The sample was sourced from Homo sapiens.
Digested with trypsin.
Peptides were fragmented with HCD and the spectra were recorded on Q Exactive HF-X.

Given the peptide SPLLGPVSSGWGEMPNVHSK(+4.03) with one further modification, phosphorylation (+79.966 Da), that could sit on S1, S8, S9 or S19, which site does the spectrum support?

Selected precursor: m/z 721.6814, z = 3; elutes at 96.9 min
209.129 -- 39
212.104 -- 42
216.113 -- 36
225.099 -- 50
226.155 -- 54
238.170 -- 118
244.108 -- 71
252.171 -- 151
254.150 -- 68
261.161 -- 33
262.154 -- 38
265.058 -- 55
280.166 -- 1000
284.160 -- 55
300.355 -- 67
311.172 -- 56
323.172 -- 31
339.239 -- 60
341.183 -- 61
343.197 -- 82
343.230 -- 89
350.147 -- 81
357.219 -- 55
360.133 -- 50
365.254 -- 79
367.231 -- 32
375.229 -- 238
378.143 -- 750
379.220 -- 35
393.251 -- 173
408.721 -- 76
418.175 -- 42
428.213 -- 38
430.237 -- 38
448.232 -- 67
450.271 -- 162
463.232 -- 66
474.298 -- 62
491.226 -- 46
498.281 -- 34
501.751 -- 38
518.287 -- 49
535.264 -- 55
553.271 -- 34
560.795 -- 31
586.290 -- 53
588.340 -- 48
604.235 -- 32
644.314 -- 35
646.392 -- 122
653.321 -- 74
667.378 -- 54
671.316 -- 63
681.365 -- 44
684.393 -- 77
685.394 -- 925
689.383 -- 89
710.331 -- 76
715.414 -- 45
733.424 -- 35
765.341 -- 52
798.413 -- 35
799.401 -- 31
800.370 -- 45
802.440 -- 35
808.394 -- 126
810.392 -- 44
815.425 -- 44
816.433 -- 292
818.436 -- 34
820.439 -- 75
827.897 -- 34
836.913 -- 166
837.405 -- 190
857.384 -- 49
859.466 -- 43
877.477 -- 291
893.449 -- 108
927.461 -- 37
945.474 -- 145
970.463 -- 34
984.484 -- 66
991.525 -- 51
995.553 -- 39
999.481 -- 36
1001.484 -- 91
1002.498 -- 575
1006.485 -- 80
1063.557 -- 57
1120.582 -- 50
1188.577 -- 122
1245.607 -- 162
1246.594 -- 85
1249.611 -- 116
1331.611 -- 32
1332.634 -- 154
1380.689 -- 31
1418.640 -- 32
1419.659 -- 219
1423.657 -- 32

The site turns out to be S1: S(+79.97)PLLGPVSSGWGEMPNVHSK(+4.03). ion(s): b3 at 378.143, y16^2 at 836.913 and y13 at 1419.659 | fits: S1 | does not fit: S8. Take b3 at 378.143, y16^2 at 836.913 and y13 at 1419.659: this evidence fits S1 and not S9. Evidence: b3 at 378.143, y6 at 685.394 and y9 at 1002.498. Fits S1. Does not fit S19.

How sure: very high
Assignments:
internal PN	212.104
internal GW-28	216.113
internal HS	225.099
y2	238.170
internal GW	244.108
internal GPV	254.150
b2	265.058
b3-98	280.166
internal PVS	284.160
internal PNV	311.172
internal GPVS	341.183
y6^2	343.197
a3	350.147
y3-18	357.219
b3-18	360.133
internal LGPV	367.231
y3	375.229
b3	378.143
b4-98	393.251
y7^2	408.721
internal SSGW	418.175
internal PVSSG	428.213
internal PNVH	448.232
b5-98	450.271
a4	463.232
y4	474.298
b4	491.226
y9^2	501.751
internal PNVHS	535.264
y5	588.340
b7-98	646.392
y6-18	667.378
y6	685.394
y13^2	710.331
b8-98	733.424
y7-18	798.413
y7-17	799.401
y15^2	808.394
y7	816.433
y16-18^2	827.897
y16^2	836.913
b10-98	877.477
y17^2	893.449
y8-18	927.461
y8	945.474
y9-18	984.484
y9	1002.498
b11-98	1063.557
b12-98	1120.582
y10	1188.577
y11	1245.607
b13-98	1249.611
y12	1332.634
y13	1419.659